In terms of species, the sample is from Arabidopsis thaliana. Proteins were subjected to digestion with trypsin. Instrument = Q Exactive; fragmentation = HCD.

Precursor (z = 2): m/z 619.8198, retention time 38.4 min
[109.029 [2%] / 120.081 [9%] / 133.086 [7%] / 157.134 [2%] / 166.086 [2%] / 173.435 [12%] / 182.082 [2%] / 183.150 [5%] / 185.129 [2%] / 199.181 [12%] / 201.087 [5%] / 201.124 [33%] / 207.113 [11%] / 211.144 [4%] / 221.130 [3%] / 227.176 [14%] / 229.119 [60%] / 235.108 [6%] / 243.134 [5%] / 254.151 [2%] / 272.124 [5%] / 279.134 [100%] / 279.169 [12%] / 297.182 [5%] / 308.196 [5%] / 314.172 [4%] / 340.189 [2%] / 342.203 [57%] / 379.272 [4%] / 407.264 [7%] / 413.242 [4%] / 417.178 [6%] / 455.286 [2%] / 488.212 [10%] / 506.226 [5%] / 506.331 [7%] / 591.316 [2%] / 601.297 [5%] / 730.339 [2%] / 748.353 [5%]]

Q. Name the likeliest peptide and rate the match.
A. SFAEALEVIPY, probability 99%

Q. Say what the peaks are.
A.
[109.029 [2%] n/a / 120.081 [9%] imm. F / 133.086 [7%] n/a / 157.134 [2%] n/a / 166.086 [2%] n/a / 173.435 [12%] n/a / 182.082 [2%] y1 / 183.150 [5%] n/a / 185.129 [2%] n/a / 199.181 [12%] n/a / 201.087 [5%] n/a / 201.124 [33%] n/a / 207.113 [11%] a2 / 211.144 [4%] n/a / 221.130 [3%] n/a / 227.176 [14%] n/a / 229.119 [60%] n/a / 235.108 [6%] b2 / 243.134 [5%] n/a / 254.151 [2%] n/a / 272.124 [5%] internal AEA / 279.134 [100%] y2 / 279.169 [12%] n/a / 297.182 [5%] n/a / 308.196 [5%] n/a / 314.172 [4%] internal EAL / 340.189 [2%] n/a / 342.203 [57%] internal LEV / 379.272 [4%] n/a / 407.264 [7%] n/a / 413.242 [4%] internal ALEV / 417.178 [6%] b4-H2O / 455.286 [2%] internal LEVI / 488.212 [10%] b5-H2O / 506.226 [5%] b5 / 506.331 [7%] n/a / 591.316 [2%] n/a / 601.297 [5%] b6-H2O / 730.339 [2%] b7-H2O / 748.353 [5%] b7]